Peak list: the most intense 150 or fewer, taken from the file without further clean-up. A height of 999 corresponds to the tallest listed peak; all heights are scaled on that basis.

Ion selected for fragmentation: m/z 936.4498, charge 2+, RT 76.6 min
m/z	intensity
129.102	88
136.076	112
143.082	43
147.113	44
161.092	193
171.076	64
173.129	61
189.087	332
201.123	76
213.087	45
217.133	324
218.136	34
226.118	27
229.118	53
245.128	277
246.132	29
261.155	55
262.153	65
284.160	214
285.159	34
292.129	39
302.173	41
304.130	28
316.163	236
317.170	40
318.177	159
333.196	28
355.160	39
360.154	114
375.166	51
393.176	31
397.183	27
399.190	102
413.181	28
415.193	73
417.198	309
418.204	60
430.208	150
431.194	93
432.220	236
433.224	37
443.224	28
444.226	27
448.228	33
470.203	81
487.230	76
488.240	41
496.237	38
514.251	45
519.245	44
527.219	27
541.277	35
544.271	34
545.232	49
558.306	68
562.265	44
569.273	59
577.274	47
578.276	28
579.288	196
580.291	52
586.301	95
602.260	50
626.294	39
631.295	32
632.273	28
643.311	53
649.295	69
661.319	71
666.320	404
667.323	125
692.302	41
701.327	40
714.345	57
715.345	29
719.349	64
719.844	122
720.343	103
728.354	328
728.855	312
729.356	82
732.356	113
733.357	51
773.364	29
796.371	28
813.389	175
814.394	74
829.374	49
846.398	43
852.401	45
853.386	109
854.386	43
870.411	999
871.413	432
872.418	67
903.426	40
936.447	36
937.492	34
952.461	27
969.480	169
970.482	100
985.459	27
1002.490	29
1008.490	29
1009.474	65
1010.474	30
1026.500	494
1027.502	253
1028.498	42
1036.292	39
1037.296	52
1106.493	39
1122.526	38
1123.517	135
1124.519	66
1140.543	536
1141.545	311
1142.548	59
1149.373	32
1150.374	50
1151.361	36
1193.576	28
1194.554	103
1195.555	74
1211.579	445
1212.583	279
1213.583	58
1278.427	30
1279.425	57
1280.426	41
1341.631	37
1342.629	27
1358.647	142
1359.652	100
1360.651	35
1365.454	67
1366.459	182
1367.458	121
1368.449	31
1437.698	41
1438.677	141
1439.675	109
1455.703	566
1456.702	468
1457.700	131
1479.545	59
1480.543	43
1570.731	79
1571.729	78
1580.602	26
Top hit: TSLDPFANGVGFSFNGNK (confidence 99%)
PTMs: none; Chemical formula: C84H122N22O27; Theoretical neutral mass: 1870.8850 Da; Mass error: +0.0 ppm; Backbone bonds with an ion: 16 of 17; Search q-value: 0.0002; Species: Segatella baroniae; Precursor neutral mass: 1870.885 Da
Matched peaks:
870.411,y8
1455.703,y14
1140.543,y11
1026.500,y10
1456.702,y14 isotope
1211.579,y12
871.413,y8 isotope
666.320,y6
189.087,b2
728.354,y14^2
217.133,internal-PF-CO
728.855,y14^2 isotope
1141.545,y11 isotope
417.198,b4
1212.583,y12 isotope
245.128,internal-PF
1027.502,y10 isotope
432.220,y4
316.163,internal-PFA
284.160,b3-H2O
579.288,y5
161.092,a2
813.389,y7
969.480,y9
318.177,y3
430.208,internal-PFAN
1358.647,y13
1438.677,y14-NH3
1123.517,y11-NH3
1457.700,y14 2nd isotope
667.323,y6 isotope
719.844,y14-NH3^2
360.154,internal-DPF
732.356,b7
1439.675,y14-NH3 isotope
853.386,y8-NH3
720.343,y14-NH3^2 isotope
1194.554,y12-NH3
399.190,b4-H2O
1359.652,y13 isotope
970.482,y9 isotope
586.301,internal-PFANGV
431.194,internal-DPFA
129.102,y1-H2O
729.356,y14^2 2nd isotope
1570.731,y15
1571.729,y15 isotope
487.230,internal-PFANG
201.123,internal-SL
1195.555,y12-NH3 isotope
814.394,y7 isotope
415.193,y4-NH3
661.319,b6
649.295,y6-NH3
872.418,y8 2nd isotope
1124.519,y11-NH3 isotope
1009.474,y10-NH3
719.349,y14-H2O^2
171.076,b2-H2O
173.129,internal-SL-CO
418.204,b4 isotope
1142.548,y11 2nd isotope
1213.583,y12 2nd isotope
714.345,b7-H2O
261.155,y2
229.118,internal-LD
643.311,b6-H2O
580.291,y5 isotope
733.357,b7 isotope
829.374,b8-NH3
852.401,y8-H2O
213.087,internal-DP
514.251,b5
147.113,y1
562.265,y5-NH3
854.386,y8-NH3 isotope
846.398,b8
1028.498,y10 2nd isotope
1437.698,y14-H2O
302.173,b3
903.426,b9
292.129,internal-GFS
1122.526,y11-H2O
496.237,b5-H2O
1341.631,y13-NH3
433.224,y4 isotope
936.447,prec^2
1360.651,y13 2nd isotope
218.136,internal-PF-CO isotope
1010.474,y10-NH3 isotope
715.345,b7-H2O isotope
1002.490,b10
1008.490,y10-H2O
246.132,internal-PF isotope
1193.576,y12-H2O
985.459,b10-NH3
1342.629,y13-NH3 isotope
952.461,y9-NH3

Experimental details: The sample under study is from Segatella baroniae B14. Sample details: strain: B14; material: cells; medium: M2-B. Digestion: trypsin. Spectra were acquired by HCD fragmentation; the instrument was Q Exactive HF.